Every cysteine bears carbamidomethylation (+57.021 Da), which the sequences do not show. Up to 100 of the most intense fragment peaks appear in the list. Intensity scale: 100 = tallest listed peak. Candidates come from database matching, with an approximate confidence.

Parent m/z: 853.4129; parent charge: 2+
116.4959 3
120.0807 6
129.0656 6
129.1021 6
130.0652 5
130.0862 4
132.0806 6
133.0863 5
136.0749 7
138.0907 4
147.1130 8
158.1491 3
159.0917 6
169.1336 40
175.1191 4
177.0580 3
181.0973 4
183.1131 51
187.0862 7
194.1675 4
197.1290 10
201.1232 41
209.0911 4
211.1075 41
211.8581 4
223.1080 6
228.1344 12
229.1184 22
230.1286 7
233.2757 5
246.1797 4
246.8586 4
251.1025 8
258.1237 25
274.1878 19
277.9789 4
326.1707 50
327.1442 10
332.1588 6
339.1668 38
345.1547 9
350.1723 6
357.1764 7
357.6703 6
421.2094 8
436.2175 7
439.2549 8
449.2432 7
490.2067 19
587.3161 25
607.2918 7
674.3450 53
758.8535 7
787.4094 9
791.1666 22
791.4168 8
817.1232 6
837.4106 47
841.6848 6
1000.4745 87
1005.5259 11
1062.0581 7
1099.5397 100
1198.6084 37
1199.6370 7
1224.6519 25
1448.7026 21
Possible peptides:
  AWSYVVYYSPSEVR, 99%
Error: -2.1 ppm | Matched intensity: 58% | From protein: Serum paraoxonase/arylesterase 1 (PON1, P27169) | Neutral mass: 1704.811 Da
Annotated peaks:
* 136.0749 = imm. Y
* 159.0917 = imm. W
* 175.1191 = y1
* 201.1232 = int EV-CO
* 211.1075 = int EV-H2O
* 223.1080 = int SY-CO
* 229.1184 = int EV
* 230.1286 = a2
* 251.1025 = int SY
* 258.1237 = b2
* 274.1878 = y2
* 327.1442 = b3-H2O
* 332.1588 = int SYV-H2O
* 345.1547 = b3
* 350.1723 = int SYV
* 449.2432 = int SYVV
* 490.2067 = b4-H2O
* 587.3161 = y5
* 607.2918 = b5
* 674.3450 = y6
* 837.4106 = y7
* 1000.4745 = y8
* 1099.5397 = y9
* 1198.6084 = y10
* 1448.7026 = y12

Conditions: The biological source of the sample is Homo sapiens. Fragmentation: HCD.